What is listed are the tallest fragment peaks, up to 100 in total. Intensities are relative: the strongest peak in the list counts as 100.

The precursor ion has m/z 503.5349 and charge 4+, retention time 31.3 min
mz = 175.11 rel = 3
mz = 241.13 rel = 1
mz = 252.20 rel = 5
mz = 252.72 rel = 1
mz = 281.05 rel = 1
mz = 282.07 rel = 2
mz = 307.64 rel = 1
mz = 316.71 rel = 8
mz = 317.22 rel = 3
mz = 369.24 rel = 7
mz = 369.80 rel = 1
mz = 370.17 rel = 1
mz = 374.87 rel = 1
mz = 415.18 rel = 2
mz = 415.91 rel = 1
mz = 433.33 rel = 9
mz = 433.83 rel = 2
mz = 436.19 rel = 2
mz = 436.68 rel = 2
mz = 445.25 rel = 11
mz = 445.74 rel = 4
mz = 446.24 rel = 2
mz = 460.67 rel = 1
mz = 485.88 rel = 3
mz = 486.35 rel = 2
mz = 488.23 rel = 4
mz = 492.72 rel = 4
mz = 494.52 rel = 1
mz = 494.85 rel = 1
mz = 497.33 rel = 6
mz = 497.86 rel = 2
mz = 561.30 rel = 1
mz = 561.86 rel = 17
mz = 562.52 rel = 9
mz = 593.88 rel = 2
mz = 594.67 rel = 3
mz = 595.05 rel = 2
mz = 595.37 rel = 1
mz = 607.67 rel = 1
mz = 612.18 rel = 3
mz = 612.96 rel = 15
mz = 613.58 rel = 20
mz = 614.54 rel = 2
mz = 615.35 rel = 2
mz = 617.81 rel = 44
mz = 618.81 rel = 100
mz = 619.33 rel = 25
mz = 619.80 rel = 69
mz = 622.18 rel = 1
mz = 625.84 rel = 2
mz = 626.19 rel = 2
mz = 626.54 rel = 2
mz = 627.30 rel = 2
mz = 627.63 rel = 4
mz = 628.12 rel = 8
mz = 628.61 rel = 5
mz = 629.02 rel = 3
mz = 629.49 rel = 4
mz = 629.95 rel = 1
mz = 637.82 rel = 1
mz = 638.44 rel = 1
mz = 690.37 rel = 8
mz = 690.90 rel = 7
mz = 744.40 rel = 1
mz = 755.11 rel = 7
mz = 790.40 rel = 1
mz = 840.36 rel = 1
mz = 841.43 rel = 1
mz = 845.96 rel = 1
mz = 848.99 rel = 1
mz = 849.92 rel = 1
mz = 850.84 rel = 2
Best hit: (tmtpro)-K(tmtpro)QQEQEEATRR
Confidence: confident
Mods: a TMTpro tag on the N-terminus and a TMTpro tag on K1
Chemical formula: C71[13C]14H145N23[15N]4O28
Precursor mass error: +0.1 ppm
Cleavages seen: 7 of 10
Protein: Signal recognition particle protein (ffh, A0A291QGU9)
Location: 475-485
Protein's organism: Streptomyces formicae
Measured neutral mass: 2010.110 Da
Order not shown by the fragments: Q5-E6, A8-R10
Assigned peaks: y1 at 175.11, y4++ at 252.20, y5++ at 316.71, b1++ at 369.24, b2++ at 433.33, y7++ at 445.25, y4-NH3 at 486.35, b3++ at 497.33, b4++ at 561.86, b10+++ at 612.96, b6++ at 690.37, b7++ at 755.11

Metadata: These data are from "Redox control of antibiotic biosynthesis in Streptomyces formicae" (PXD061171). Sampled organism(s): Streptomyces formicae. Sample details: material: whole-cell biomass; medium: SFM agar; time: 5 days growth. The proteins were cleaved with trypsin. The fragmentation method was CID, and the measurements were made on Orbitrap Eclipse. Fragment m/z values are accurate only to about 0.5.